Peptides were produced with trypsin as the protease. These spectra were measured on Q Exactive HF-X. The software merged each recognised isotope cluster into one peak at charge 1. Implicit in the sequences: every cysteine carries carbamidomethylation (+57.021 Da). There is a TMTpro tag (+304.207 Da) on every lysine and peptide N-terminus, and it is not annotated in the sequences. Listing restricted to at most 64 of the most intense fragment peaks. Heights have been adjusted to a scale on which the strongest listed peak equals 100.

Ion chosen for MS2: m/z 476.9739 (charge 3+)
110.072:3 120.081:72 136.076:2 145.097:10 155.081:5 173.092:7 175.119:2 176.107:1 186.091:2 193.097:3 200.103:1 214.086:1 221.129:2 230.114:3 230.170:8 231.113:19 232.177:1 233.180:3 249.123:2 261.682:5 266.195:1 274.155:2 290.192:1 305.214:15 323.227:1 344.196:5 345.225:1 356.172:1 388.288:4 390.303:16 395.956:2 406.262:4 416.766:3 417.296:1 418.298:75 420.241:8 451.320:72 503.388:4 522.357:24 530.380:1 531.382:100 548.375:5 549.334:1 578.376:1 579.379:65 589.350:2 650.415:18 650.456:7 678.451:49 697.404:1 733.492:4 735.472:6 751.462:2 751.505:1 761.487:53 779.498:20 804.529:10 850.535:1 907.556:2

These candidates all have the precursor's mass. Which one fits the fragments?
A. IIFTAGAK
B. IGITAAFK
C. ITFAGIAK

The answer is A. The number of matched b and y ions is 13 for A, 2 for B and 5 for C.

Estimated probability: 99%
Peak assignments:
451.320: y1
522.357: y2
261.682: y2++
579.379: y3
290.192: y3++
650.415: y4
751.462: y5
418.298: b1
531.382: b2
678.451: b3
779.498: b4
850.535: b5
907.556: b6
761.487: b4-H2O
390.303: a1
503.388: a2
650.456: a3
751.505: a4
145.097: internal TA-CO
155.081: internal TA-H2O
173.092: internal TA
200.103: internal AGA
221.129: internal FT-CO
230.114: internal TAG
231.113: internal FT-H2O
249.123: internal FT
120.081: imm. F
305.214: whole tag